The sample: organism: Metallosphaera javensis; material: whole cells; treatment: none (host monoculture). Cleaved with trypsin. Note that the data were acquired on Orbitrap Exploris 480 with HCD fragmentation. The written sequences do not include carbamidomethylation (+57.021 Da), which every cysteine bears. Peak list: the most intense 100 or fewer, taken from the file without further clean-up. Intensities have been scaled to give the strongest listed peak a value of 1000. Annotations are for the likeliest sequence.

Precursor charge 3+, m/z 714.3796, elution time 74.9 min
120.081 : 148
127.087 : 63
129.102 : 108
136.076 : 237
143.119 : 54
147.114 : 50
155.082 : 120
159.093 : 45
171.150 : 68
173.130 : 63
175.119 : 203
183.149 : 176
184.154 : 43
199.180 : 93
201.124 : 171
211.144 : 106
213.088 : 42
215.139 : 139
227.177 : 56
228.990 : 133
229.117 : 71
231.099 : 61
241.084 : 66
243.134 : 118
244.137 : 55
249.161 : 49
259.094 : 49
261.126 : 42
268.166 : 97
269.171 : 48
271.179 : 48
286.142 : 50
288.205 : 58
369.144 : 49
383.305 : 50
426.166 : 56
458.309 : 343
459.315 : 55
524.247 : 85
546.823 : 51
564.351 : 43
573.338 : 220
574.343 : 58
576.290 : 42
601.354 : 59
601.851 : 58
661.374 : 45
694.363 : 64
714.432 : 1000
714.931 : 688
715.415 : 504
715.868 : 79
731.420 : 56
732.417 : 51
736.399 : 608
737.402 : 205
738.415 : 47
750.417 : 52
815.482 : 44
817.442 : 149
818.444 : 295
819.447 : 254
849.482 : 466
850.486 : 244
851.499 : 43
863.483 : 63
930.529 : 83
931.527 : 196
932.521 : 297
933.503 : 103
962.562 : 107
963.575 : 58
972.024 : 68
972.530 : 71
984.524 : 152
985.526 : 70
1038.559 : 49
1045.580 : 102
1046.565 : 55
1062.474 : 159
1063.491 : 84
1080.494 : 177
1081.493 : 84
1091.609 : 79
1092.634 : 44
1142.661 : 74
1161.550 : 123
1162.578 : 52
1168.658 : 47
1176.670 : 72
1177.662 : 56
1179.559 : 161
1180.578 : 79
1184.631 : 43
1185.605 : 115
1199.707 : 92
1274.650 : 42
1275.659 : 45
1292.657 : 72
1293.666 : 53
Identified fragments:
136.076 imm Y
175.119 y1+
231.099 a2+
241.084 b2-H2O+
259.094 b2+
271.179 y2-NH3+
286.142 internal DGI
288.205 y2+
369.144 b3-H2O+
426.166 b4-H2O+
458.309 y4+
459.315 y4+ M+1
573.338 y5+
574.343 y5+ M+1
694.363 b13-H2O++
736.399 y6+
737.402 y6+ M+1
849.482 y7+
850.486 y7+ M+1
933.503 y17-NH3++
962.562 y8+
1062.474 b10-H2O+
1063.491 b10-NH3+
1080.494 b10+
1081.493 b10+ M+1
1161.550 b11-H2O+
1176.670 y10+
1179.559 b11+
1274.650 b12-H2O+
1275.659 b12-H2O+ M+1
1292.657 b12+
1293.666 b12+ M+1
Best candidate: EEQGLGHTIDVIIYDGILR
Confidence: secure, 99%
Competing matches: none found
Monoisotopic mass: 2140.1164 Da; Cleavages seen: 10 of 18; Precursor neutral mass: 2140.117 Da; Order not fixed by the main ion series: Q3-I9, G16-I17